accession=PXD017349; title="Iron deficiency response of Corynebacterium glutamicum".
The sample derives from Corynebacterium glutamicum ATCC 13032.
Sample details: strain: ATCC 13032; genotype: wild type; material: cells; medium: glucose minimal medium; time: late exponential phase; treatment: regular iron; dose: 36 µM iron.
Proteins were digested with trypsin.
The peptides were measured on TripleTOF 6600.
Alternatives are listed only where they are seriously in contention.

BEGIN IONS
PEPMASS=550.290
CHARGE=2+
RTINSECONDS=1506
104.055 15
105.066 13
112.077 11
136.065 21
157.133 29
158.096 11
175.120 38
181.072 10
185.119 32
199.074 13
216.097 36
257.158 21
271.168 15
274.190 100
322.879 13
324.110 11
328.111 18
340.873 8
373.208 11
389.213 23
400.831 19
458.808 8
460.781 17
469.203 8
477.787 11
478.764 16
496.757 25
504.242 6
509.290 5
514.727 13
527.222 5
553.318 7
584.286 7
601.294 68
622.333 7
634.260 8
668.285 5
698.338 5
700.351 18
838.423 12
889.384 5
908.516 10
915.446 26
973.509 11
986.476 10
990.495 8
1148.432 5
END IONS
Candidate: IASQVPDDVR
Probability: 99%
Alternative assignments: none
PTMs: none | Molecular formula: C46H78N14O17 | Calculated mass: 1098.5669 Da | Cleavages seen: 8 of 9 | From protein: Dephospho-CoA kinase (coaE, P58897) | Location: 158-167 | Precursor neutral mass: 1098.565 Da | Residues the ladder does not order: S3-Q4
What each peak is: 175.120 y1, 274.190 y2, 389.213 y3, 504.242 y4, 601.294 y5, 700.351 y6, 915.446 y8, 986.476 y9, 257.158 y2-17, 157.133 a2, 216.097 internal SQ, 328.111 internal PDD